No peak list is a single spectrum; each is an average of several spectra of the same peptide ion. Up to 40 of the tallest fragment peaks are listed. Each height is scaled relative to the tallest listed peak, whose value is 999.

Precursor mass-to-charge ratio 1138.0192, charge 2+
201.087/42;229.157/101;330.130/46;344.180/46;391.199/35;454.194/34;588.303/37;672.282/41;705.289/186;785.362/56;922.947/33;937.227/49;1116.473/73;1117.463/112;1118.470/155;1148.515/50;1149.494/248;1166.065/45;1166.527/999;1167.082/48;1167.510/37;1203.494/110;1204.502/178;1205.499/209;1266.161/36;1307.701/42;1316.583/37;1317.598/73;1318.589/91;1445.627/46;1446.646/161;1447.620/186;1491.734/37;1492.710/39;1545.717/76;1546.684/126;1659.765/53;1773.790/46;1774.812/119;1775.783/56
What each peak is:
b(2)	201.09
b(3)	330.13
b(7)	672.28
b(8)	785.36
y(10)	1149.49
Call: AEEAGVDLVEISPNAEPPVC(ph)R (confidence 90%)
PTMs: phosphorylation on C20
Elemental formula: C93H152N25O37PS
Matched intensity: 10%
Cleavages seen: 5 of 20

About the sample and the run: organism=Escherichia coli. Which fragmentation method? HCD.